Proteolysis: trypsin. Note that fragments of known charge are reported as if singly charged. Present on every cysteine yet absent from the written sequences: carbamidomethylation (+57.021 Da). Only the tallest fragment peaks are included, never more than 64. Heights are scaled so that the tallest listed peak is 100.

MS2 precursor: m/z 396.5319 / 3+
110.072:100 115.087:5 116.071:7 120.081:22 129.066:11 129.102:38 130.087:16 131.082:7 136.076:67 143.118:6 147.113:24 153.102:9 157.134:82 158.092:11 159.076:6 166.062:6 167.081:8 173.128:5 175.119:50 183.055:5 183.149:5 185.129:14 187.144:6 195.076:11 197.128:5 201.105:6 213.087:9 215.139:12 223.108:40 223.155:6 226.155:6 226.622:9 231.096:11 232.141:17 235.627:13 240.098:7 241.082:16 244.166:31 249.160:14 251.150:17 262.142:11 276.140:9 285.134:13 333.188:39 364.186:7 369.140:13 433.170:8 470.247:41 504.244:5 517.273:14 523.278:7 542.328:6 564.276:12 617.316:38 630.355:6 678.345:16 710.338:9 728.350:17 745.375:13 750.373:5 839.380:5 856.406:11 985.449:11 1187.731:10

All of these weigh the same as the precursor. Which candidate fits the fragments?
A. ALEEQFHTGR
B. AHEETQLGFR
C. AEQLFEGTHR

A, ALEEQFHTGR. In terms of matched b and y ions, the counts are 8 for A, 1 for B and 3 for C.

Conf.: 99%
Ions assigned: 110.072 (immonium H) | 157.134 (a2) | 175.119 (y1) | 470.247 (y4) | 333.188 (y3) | 617.316 (y5) | 120.081 (immonium F) | 728.350 (y6-NH3) | 232.141 (y2) | 185.129 (b2) | 745.375 (y6) | 235.627 (y4(2+)) | 285.134 (FH internal) | 158.092 (y1-NH3) | 856.406 (y7-H2O) | 985.449 (y8-H2O) | 226.622 (y4-H2O(2+)) | 131.082 (TG-CO internal) | 364.186 (y6-H2O(2+)) | 159.076 (TG internal)